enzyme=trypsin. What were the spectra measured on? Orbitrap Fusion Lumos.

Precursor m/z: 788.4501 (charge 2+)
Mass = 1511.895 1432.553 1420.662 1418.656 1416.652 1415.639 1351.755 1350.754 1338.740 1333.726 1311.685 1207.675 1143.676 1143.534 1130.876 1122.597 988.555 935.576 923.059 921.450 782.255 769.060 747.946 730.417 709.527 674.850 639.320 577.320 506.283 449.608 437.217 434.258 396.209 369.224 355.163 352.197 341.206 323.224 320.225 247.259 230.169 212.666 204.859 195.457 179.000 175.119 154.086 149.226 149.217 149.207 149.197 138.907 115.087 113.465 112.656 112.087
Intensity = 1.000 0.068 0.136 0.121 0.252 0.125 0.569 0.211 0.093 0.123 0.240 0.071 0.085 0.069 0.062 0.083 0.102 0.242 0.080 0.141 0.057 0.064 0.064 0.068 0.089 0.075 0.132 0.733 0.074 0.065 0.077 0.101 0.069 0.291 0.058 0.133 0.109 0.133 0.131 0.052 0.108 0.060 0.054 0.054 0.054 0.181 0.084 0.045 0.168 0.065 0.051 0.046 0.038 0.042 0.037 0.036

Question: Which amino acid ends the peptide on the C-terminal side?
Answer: Arginine, symbol R.

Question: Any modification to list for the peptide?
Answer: Yes. Reportable: a TMTpro tag on the N-terminus, a TMTpro tag on K1 and oxidation on M2.

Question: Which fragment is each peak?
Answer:
175.119	y1
369.224	y3
506.283	y4
577.320	y5
1207.675	b5
352.197	y3-NH3
935.576	b3-CH4SO
1143.676	b5-CH4SO
709.527	a1
112.087	Imm-R-NH3

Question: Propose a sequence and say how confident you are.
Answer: (+304.21)-K(+304.21)M(+15.99)DAHPPR (0.98)

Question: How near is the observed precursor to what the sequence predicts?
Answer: Compared with the calculated m/z (788.4497), the error amounts to +0.5 ppm.

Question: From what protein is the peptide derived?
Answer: Gelsolin (Gsn, P13020), residues 659 to 666 (shared; other genes: 1).

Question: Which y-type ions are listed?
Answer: y1, y3, y4 and y5.

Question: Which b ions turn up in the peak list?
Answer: b5.